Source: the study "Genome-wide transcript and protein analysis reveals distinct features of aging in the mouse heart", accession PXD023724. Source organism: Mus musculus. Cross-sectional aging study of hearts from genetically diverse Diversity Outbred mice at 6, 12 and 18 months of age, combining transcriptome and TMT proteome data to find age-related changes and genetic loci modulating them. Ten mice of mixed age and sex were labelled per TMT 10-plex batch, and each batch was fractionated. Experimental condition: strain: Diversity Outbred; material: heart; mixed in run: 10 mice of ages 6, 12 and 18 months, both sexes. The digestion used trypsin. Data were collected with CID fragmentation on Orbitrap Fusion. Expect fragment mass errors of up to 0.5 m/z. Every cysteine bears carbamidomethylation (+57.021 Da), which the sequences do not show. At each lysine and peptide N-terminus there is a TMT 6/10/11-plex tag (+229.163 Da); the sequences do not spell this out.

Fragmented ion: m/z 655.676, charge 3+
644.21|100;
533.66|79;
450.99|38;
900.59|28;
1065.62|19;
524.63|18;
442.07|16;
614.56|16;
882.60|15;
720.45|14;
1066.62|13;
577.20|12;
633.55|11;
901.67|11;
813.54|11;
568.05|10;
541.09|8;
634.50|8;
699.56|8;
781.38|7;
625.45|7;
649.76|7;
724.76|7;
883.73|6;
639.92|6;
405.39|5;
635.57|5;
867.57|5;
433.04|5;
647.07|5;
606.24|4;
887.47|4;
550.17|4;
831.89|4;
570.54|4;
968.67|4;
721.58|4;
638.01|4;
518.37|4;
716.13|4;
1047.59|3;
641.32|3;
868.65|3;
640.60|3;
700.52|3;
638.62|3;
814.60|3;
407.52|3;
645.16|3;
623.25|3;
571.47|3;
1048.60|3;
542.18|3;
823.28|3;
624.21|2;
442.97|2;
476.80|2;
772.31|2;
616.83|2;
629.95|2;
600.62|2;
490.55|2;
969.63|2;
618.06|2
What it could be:
- VLQENSPTFSDLTER (near certain, 99%)
PTMs: only the fixed ones
Chemical formula: C82[13C]4H138N21[15N]O30
Calculated mass: 1964.0054 Da
Matched intensity: 54%
Neutral mass: 1964.006 Da
Order taken from the database: V1-Q3, S10-D11, T13-R15
Matched peaks:
644.21|100 ?;
533.66|79 y9^2;
450.99|38 b6^2;
900.59|28 b6;
1065.62|19 y9;
524.63|18 ?;
442.07|16 ?;
614.56|16 b9-H2O^2;
882.60|15 b6-H2O;
720.45|14 y6;
1066.62|13 y9 13C;
577.20|12 y10^2;
633.55|11 y5 or y11^2;
901.67|11 b6 13C;
813.54|11 b5;
568.05|10 y10-H2O^2;
541.09|8 ?;
634.50|8 ?;
699.56|8 b4;
781.38|7 ?;
625.45|7 ?;
649.76|7 ?;
724.76|7 ?;
883.73|6 b6-H2O 13C;
639.92|6 ?;
405.39|5 y3;
635.57|5 ?;
867.57|5 y7;
433.04|5 ?;
647.07|5 ?;
606.24|4 ?;
887.47|4 ?;
550.17|4 ?;
831.89|4 ?;
570.54|4 b3;
968.67|4 y8;
721.58|4 y6 13C;
638.01|4 ?;
518.37|4 y4;
716.13|4 ?;
1047.59|3 ?;
641.32|3 ?;
868.65|3 y7 13C;
640.60|3 ?;
700.52|3 b4 13C;
638.62|3 ?;
814.60|3 b5 13C;
407.52|3 ?;
645.16|3 ?;
623.25|3 ?;
571.47|3 ?;
1048.60|3 ?;
542.18|3 ?;
823.28|3 ?;
624.21|2 ?;
442.97|2 ?;
476.80|2 ?;
772.31|2 ?;
616.83|2 ?;
629.95|2 ?;
600.62|2 ?;
490.55|2 ?;
969.63|2 y8 13C;
618.06|2 ?